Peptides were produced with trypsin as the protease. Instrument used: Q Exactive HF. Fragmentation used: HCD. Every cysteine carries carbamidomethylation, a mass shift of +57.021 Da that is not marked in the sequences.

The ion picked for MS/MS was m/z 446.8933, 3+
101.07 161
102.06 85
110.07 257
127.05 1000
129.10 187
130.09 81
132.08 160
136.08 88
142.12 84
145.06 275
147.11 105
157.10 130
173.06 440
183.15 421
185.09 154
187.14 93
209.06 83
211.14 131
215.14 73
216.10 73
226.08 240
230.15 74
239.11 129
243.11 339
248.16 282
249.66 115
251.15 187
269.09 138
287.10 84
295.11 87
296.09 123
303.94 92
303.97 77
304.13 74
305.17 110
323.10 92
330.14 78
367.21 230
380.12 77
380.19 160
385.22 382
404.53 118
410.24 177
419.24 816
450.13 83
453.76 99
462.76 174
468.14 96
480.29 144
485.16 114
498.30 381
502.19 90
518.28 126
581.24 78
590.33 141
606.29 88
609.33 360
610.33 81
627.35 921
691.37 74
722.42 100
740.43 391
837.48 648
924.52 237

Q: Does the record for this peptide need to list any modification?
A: Modifications to report: none.

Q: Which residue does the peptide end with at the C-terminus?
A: Lysine (K)

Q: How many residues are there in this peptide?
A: Peptide length = 12 residues.

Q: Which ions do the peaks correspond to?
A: 147.11 (y1); 248.16 (y2); 385.22 (y3); 498.30 (y4); 249.66 (y4 2+); 627.35 (y5); 740.43 (y6); 837.48 (y7); 419.24 (y7 2+); 924.52 (y8); 462.76 (y8 2+); 173.06 (b2); 287.10 (b3); 502.19 (b5); 129.10 (y1-H2O); 130.09 (y1-NH3); 230.15 (y2-H2O); 367.21 (y3-H2O); 480.29 (y4-H2O); 609.33 (y5-H2O); 305.17 (y5-H2O 2+); 722.42 (y6-H2O); 410.24 (y7-H2O 2+); 453.76 (y8-H2O 2+); 518.28 (y9-NH3 2+); 269.09 (b3-H2O); 485.16 (b5-NH3); 581.24 (b6-H2O); 145.06 (a2); 157.10 (int SP-CO); 183.15 (int PI-CO); 185.09 (int SP); 211.14 (int PI); 216.10 (int QS); 239.11 (int HT); 243.11 (int NQ); 251.15 (int LH); 330.14 (int NQS); 380.19 (int ELH); 590.33 (int PIELH); 691.37 (int PIELHT); 101.07 (imm(Q)); 102.06 (imm(E)); 110.07 (imm(H))

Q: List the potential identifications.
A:
1. GDNQSPIELHTK: 99%

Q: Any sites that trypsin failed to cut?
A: No, none.

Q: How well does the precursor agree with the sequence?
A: Calc. m/z 446.8931, error +0.4 ppm.